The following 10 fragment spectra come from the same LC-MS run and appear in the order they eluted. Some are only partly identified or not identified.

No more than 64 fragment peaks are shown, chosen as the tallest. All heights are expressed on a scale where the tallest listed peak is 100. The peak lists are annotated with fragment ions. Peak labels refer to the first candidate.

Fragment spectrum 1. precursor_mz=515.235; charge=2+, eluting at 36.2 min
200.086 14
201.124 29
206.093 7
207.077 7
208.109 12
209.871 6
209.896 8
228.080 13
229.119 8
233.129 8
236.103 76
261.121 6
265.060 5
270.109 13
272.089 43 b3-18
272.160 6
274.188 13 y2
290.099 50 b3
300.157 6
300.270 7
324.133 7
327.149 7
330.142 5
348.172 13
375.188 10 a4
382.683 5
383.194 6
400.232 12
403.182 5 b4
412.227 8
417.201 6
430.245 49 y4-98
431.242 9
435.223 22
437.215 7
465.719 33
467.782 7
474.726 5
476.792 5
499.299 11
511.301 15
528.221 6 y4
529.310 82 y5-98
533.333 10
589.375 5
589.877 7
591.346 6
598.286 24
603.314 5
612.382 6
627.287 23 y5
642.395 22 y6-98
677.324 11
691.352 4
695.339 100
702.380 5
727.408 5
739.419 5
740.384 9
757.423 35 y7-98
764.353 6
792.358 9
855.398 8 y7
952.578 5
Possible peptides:
* SSDIVSS[+79.9663]VR, 0.75
* SSDIVS[+79.9663]SVR, 0.25
The fragments leave the site open.
Organism: Homo sapiens

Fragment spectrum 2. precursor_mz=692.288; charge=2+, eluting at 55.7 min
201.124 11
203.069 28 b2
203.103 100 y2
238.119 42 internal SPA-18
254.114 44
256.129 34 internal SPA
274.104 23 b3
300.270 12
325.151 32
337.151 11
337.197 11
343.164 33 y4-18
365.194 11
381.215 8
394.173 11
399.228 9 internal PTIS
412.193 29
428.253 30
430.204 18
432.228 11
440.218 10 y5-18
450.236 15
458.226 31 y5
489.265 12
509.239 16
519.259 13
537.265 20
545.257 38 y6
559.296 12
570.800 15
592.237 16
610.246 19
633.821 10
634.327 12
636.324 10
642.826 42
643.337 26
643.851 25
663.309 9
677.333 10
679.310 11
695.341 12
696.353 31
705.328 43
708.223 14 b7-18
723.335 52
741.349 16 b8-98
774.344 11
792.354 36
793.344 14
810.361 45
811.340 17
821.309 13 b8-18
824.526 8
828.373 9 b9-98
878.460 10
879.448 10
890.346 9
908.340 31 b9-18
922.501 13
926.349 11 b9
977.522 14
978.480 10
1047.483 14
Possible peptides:
* SDASS[+79.9663]PTISPASSP, 0.75
* SDAS[+79.9663]SPTISPASSP, 0.15
The fragments leave the site open.
Organism: Homo sapiens

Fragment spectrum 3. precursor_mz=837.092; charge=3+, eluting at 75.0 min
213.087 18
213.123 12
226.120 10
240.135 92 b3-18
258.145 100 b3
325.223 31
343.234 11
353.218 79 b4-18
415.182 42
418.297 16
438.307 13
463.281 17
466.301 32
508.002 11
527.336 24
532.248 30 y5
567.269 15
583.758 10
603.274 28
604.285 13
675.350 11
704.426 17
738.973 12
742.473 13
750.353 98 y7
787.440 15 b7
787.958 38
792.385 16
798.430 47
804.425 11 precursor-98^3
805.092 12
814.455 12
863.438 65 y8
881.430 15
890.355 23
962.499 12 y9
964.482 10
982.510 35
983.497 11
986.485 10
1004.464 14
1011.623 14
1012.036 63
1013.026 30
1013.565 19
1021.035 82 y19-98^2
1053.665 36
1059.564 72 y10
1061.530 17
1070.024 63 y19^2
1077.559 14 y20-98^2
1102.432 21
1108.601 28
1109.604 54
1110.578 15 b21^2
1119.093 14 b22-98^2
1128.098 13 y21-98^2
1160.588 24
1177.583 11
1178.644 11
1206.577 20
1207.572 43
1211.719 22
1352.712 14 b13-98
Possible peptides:
* GVTIPYRPKPSSS[+79.9663]PVIFAGGQDR, 0.70
* GVTIPYRPKPS[+79.9663]SSPVIFAGGQDR, 0.15
* GVTIPYRPKPSS[+79.9663]SPVIFAGGQDR, 0.15
The fragments leave the site open.
Organism: Homo sapiens

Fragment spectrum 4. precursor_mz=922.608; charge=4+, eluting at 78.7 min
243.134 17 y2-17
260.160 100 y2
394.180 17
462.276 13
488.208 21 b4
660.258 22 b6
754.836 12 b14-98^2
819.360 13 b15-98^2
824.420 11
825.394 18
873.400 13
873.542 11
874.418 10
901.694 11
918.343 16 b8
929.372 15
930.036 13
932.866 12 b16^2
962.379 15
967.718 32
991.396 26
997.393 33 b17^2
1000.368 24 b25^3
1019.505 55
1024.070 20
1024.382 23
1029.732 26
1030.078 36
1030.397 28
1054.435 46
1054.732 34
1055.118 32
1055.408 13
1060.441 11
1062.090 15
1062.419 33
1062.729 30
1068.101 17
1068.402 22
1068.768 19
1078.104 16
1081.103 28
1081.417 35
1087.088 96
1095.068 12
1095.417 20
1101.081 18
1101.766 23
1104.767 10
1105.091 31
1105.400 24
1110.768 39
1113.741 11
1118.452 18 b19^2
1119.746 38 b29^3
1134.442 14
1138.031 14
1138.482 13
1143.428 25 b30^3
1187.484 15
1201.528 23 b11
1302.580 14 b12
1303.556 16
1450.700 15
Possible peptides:
* TRDDGDEEGLLTHS[+79.9663]EEELEHS[+79.9663]QDTDADDGALQ, 0.55
* TRDDGDEEGLLTHS[+79.9663]EEELEHSQDT[+79.9663]DADDGALQ, 0.30
The fragments leave the site open.
Organism: Homo sapiens

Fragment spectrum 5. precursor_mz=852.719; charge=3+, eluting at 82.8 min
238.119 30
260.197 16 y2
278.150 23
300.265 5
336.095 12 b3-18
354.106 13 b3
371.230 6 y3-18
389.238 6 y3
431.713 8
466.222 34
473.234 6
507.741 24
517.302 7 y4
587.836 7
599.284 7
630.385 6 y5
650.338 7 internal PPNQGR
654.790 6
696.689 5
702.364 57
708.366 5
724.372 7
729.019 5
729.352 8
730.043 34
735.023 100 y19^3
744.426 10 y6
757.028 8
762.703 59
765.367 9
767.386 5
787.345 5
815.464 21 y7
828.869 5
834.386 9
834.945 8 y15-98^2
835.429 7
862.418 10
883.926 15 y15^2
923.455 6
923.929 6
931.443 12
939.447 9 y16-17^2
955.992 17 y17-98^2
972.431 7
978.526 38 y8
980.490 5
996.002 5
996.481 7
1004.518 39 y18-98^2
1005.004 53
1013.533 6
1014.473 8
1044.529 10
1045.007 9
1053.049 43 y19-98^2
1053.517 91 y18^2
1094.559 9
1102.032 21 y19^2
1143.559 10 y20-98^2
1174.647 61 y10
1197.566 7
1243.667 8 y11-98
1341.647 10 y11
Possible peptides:
* ATT[+79.9663]PPNQGRPDS[+79.9663]PVYANLQELK, 0.80
* AT[+79.9663]TPPNQGRPDS[+79.9663]PVYANLQELK, 0.20
The fragments leave the site open.
Organism: Homo sapiens

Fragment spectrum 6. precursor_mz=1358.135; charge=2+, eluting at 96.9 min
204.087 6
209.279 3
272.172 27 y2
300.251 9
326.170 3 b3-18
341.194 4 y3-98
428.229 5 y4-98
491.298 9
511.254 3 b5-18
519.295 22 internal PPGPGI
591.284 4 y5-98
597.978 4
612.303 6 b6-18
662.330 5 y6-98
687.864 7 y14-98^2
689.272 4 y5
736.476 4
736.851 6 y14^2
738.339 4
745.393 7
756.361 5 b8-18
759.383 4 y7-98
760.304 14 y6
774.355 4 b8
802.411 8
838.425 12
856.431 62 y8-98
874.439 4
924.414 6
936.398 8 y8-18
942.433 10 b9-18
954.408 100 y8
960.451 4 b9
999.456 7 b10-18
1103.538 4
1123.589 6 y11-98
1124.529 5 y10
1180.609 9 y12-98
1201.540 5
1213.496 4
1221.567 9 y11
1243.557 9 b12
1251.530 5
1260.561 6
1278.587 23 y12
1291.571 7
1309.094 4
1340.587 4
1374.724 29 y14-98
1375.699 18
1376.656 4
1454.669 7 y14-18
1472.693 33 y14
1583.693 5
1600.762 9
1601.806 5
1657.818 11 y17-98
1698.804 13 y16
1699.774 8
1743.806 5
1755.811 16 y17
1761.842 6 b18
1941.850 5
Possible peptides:
* ETIQGTGSWGPEPPGPGIPPAYSS[+79.9663]PR, 0.90
Chemical formula: C118H176N31O41P | Organism: Homo sapiens

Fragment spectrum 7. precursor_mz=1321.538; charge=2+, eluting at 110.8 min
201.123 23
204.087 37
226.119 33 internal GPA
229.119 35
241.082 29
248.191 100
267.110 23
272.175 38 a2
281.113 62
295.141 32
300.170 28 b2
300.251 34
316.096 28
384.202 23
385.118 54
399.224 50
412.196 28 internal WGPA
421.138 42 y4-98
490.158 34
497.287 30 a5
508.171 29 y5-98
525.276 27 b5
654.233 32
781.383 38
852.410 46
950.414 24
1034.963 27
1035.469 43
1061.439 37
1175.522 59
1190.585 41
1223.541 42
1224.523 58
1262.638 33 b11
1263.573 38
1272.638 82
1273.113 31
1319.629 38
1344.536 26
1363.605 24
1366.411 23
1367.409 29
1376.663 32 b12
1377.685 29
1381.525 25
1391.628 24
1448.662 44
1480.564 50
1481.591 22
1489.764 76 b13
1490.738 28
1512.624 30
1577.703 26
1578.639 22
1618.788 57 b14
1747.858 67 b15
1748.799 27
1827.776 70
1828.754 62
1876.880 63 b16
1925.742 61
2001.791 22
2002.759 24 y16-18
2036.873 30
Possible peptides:
* IWGPAPFIDHQNIEEEC[+57.0215]SS[+79.9663]MDS, 0.80
* IWGPAPFIDHQNIEEEC[+57.0215]S[+79.9663]SMDS, 0.10
The fragments leave the site open.
Organism: Homo sapiens

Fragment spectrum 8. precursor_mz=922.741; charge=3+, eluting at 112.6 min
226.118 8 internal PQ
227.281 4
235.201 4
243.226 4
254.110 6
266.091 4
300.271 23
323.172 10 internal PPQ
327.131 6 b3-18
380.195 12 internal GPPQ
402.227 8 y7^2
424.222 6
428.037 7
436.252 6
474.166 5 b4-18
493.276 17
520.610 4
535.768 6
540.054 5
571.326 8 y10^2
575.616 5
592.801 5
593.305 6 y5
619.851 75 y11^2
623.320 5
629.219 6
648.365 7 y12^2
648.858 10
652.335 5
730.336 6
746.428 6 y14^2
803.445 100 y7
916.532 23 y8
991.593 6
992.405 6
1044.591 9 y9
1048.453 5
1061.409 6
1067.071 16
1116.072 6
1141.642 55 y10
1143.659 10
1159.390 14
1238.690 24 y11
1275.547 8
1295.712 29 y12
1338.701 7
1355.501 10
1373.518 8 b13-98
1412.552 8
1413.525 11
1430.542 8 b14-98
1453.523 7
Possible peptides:
* ESQM[+15.9949]T[+79.9663]PSHGGS[+79.9663]PVGPPQLPIMSSLR, 0.40
* ESQM[+15.9949]TPS[+79.9663]HGGS[+79.9663]PVGPPQLPIMSSLR, 0.20
* ESQM[+15.9949]T[+79.9663]PS[+79.9663]HGGSPVGPPQLPIMSSLR, 0.10
* ES[+79.9663]QM[+15.9949]TPSHGGS[+79.9663]PVGPPQLPIMSSLR, 0.10
The fragments leave the site open.

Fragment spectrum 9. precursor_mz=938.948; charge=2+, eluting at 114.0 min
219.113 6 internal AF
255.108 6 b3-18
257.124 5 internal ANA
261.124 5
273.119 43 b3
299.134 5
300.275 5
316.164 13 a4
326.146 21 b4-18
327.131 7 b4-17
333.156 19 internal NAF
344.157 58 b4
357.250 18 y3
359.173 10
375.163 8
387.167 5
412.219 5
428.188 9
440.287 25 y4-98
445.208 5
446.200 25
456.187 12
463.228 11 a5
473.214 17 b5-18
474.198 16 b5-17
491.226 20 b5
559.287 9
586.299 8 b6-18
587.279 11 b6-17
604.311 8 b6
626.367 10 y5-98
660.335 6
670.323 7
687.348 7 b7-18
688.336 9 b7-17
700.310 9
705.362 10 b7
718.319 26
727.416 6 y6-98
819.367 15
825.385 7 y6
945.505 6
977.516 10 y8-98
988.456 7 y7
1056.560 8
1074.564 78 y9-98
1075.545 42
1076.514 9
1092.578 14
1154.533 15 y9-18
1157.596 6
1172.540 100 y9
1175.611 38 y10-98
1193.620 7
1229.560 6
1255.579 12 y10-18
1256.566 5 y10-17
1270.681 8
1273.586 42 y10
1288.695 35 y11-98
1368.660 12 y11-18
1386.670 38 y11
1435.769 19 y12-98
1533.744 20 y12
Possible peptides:
* SANAFLTPSYTWT[+79.9663]PLK, 0.99
Chemical formula: C85H126N19O27P | Organism: Homo sapiens

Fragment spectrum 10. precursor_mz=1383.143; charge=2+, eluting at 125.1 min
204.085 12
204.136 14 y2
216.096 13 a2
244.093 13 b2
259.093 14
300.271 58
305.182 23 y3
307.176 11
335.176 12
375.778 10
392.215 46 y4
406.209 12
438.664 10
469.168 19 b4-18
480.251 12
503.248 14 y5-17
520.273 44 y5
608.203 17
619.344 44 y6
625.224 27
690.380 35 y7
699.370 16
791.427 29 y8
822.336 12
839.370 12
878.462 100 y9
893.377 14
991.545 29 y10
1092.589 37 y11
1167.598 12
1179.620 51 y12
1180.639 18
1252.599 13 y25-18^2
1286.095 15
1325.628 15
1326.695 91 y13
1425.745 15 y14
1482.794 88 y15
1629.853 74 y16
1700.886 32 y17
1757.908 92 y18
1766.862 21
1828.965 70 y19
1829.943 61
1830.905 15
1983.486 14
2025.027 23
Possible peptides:
* ENENSS[+79.9663]PVAGAFGVFSTISTAVQSTGK, 0.65
* ENENS[+79.9663]SPVAGAFGVFSTISTAVQSTGK, 0.35
The fragments leave the site open.
Organism: Homo sapiens

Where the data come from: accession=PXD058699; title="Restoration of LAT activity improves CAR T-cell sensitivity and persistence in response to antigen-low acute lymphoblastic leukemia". The sample was obtained from Homo sapiens. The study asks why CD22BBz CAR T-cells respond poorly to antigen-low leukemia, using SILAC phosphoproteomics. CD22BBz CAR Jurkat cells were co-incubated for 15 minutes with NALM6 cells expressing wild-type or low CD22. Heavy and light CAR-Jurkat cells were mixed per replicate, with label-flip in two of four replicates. Experimental condition: strain: Jurkat (CD22BBz CAR clone) co-incubated with NALM6; material: cells; time: 15 min co-incubation; extract: phosphopeptides (TiO2 and Fe-NTA enrichment); fraction: high pH fraction 5. Digestion: trypsin. Mass spectrometer: Q Exactive HF-X. Fragmentation method: HCD.